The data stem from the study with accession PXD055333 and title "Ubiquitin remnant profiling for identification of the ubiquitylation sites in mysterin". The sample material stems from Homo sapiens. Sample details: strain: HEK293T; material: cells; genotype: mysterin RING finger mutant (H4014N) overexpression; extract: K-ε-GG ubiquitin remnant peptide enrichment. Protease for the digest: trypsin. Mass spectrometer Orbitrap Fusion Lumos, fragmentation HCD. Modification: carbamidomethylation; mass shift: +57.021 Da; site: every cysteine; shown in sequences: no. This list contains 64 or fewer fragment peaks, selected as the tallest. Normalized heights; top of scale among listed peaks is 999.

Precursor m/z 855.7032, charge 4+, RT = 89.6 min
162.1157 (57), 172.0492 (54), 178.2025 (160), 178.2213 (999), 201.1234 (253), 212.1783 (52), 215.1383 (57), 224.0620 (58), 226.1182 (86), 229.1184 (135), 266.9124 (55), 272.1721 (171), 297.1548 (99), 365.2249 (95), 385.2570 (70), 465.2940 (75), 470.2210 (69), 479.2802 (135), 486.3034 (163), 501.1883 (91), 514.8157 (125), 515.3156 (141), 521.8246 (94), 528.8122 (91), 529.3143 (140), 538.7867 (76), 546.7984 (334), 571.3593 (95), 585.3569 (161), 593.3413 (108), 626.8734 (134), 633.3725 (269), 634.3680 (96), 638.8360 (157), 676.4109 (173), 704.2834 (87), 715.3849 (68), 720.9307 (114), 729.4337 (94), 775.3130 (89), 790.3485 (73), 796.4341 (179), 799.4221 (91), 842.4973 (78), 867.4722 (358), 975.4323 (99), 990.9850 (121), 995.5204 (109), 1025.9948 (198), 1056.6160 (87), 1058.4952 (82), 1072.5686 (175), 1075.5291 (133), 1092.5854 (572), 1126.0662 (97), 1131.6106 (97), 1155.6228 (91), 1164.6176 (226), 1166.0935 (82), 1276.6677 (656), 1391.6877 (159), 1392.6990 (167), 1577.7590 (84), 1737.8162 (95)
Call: DIVHKPGPIVLTVAK(gg)CWDPSPQAYFTLPR, probability 99%
Molecular formula: C158H243N41O42S
Error: -0.7 ppm
Explained intensity: 65%
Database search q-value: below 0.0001
Protein match: Segment polarity protein dishevelled homolog DVL-2 (DVL2, O14641)
Location: 339-367
Protein's organism: Homo sapiens
Measured neutral mass: 3418.784 Da
Order not shown by the fragments: D1-I2, V3-K5, P6-I9, P19-S20, P28-R29
Assignments:
272.17: y2
385.26: y3
486.30: y4
633.37: y5
796.43: y6
867.47: y7
995.52: y8
1092.59: y9
546.80: y9++
1276.67: y11
638.84: y11++
1391.69: y12
1577.76: y13
1737.82: y14
1025.99: y16++
1075.53: y17++
1126.07: y18++
229.12: b2
593.34: b5
479.28: b9++
1056.62: b10
528.81: b10++
585.36: b11++
720.93: b14++
1072.57: b18++
715.38: b18+++
1164.62: b20++
626.87: b12-H2O++
676.41: b13-H2O++
1155.62: b20-H2O++
201.12: a2
215.14: int LT
226.12: int PQ
297.15: int PQA
704.28: int K(gg)CWD
1392.70: y12 isotope